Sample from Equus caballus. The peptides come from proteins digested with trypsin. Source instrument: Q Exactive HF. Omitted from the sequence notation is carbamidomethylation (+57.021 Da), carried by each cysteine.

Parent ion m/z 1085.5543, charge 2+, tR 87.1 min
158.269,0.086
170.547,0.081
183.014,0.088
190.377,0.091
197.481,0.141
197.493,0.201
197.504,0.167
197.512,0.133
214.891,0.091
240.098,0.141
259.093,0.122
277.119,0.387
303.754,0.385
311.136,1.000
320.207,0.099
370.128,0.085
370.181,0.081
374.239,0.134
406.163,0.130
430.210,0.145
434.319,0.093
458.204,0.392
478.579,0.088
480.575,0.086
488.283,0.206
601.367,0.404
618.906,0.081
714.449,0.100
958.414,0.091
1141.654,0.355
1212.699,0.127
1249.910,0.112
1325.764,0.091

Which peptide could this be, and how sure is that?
{"(-17.03)-QQAFEEELAANEILLNNLK": 0.99}

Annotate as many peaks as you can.
240.098 (b2); 259.093 (int EE); 277.119 (int FE); 311.136 (b3); 374.239 (y3); 406.163 (int FEE); 430.210 (a4); 458.204 (b4); 488.283 (y4); 601.367 (y5); 714.449 (y6); 958.414 (b8); 1141.654 (y10); 1212.699 (y11); 1325.764 (y12)